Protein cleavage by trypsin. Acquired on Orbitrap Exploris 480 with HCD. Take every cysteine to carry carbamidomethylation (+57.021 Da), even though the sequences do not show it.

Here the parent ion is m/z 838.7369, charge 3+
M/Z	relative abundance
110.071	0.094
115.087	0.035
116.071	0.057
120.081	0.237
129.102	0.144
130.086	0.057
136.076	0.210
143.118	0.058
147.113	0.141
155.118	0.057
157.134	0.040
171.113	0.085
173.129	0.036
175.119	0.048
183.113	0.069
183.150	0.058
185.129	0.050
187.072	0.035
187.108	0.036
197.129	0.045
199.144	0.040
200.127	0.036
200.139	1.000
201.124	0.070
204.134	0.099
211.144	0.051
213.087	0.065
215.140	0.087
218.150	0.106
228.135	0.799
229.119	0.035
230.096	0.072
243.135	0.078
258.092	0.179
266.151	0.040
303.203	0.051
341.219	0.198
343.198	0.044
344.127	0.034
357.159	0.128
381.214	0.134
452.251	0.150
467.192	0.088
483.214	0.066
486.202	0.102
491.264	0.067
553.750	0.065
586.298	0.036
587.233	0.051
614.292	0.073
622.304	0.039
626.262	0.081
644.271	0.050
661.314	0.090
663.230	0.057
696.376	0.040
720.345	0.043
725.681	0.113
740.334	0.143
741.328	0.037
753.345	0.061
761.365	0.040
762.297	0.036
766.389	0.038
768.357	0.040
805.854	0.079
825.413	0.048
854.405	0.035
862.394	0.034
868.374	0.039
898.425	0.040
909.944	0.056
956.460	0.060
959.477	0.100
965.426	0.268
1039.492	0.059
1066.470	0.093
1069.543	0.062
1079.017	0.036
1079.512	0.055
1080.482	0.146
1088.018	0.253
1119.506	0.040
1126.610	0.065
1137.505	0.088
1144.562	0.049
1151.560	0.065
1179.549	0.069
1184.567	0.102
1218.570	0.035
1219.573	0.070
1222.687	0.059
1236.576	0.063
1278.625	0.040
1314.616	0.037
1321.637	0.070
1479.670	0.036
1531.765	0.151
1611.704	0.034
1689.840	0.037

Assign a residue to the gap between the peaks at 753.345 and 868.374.
The gap comes to 115.029. The residue that fits is aspartate (D), residue mass 115.027.

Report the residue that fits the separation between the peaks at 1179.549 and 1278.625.
Taking the difference yields 99.076, in agreement with valine (V), residue mass 99.068.

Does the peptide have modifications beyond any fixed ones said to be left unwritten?
No reportable modification.

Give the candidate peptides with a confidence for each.
IEQGWFGFDVVVATPDMMGMVGK
Match confidence: 99%

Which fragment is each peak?
immonium F 120.081, y1-H2O 129.102, y1-NH3 130.086, y1 147.113, y2-NH3 187.108, y2 204.134, a2 215.140, b2 243.135, y3 303.203, a3 343.198, internal-PDM 344.127, internal-FGFD 467.192, y9^2 483.214, y5 491.264, a5 586.298, b5 614.292, y6 622.304, internal-PDMMGM 663.230, y7 753.345, b6 761.365, y8 868.374, y9 965.426, y10 1066.470, b9 1080.482, y11-H2O 1119.506, y11 1137.505, b10 1179.549, y12-H2O 1218.570, y12 1236.576, b11 1278.625, b14-H2O 1531.765
Likely also present: NIIPCVEGTPIHDIMEMIAYAK [z=3] - y2 218.150, b2 228.135, b3 341.219, y3 381.214, y4 452.251, y6 696.376, y7 825.413, y8 956.460, y9 1069.543, y10 1184.567, y15 1689.840